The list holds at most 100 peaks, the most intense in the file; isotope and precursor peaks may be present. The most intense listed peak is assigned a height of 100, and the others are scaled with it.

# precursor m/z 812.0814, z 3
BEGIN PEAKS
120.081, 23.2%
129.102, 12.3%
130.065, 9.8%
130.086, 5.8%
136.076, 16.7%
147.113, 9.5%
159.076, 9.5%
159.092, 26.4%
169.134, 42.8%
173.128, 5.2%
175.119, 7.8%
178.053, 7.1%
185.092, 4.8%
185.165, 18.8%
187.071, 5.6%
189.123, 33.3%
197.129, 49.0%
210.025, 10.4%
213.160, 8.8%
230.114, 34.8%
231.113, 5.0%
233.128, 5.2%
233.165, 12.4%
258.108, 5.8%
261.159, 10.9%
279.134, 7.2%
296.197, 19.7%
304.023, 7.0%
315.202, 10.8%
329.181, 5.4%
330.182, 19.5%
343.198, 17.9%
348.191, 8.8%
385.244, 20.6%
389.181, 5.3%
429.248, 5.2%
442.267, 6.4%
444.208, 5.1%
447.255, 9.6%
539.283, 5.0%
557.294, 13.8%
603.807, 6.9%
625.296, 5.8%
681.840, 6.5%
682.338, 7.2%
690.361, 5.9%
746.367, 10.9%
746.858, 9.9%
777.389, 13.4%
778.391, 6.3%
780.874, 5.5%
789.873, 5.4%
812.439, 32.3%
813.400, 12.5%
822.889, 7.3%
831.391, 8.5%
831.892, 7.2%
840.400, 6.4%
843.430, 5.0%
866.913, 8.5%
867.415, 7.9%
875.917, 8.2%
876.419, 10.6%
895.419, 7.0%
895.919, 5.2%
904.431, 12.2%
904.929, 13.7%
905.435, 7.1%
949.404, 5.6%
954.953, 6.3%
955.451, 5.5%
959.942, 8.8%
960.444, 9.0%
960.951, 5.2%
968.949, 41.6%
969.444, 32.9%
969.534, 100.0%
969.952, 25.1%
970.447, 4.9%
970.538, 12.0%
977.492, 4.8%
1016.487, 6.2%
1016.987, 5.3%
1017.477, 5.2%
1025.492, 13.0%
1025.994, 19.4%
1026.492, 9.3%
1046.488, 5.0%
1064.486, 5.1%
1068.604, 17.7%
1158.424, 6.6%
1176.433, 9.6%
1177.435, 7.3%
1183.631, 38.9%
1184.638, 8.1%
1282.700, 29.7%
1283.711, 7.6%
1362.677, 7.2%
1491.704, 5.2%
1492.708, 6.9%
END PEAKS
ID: KTFSHELSDFGLESTAGEIPVVA [99%]
Error: +6.6 ppm; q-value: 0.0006; Species: Homo sapiens; Termini: one end was not made by the enzyme; Residues the ladder does not order: K1-L7, S8-G11, P20-V21, V22-A23
Assigned peaks:
b18(2+)	968.95
int(TAG)	230.11
y2	189.12
b18(2+) iso1	969.44
b18(2+) iso2	969.95
imm F	120.08
y4	385.24
int(PVV)	296.20
b19(2+) iso1	1025.99
b17(2+) iso1	904.93
b19(2+)	1025.49
b17(2+)	904.43
b13(2+)	746.37
b16(2+) iso1	876.42
b19(2+) iso2	1026.49
b18-H2O(2+) iso1	960.44
b18-H2O(2+)	959.94
b16-H2O(2+)	866.91
b15-H2O(2+)	831.39
b16(2+)	875.92
b16-H2O(2+) iso1	867.42
b12	1362.68
b12(2+) iso1	682.34
b15-H2O(2+) iso1	831.89
b17(2+) iso2	905.44
b17-H2O(2+)	895.42
b13 iso1	1492.71
b12(2+)	681.84
b15(2+)	840.40
b19-H2O(2+)	1016.49
b11(2+)	625.30
int(AGE)	258.11
b14-H2O(2+)	780.87
b14(2+)	789.87
b19-H2O(2+) iso1	1016.99
b17-H2O(2+) iso1	895.92
b13	1491.70
b18-H2O(2+) iso2	960.95
b7	843.43
b18(2+) iso3	970.45

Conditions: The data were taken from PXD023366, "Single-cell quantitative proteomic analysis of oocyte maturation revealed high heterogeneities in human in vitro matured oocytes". The material is from Homo sapiens. Experimental condition: material: oocyte (single cell); time: germinal vesicle stage; treatment: none (immature). Digestion: trypsin. Fragmentation was carried out by HCD, with Q Exactive HF as the instrument.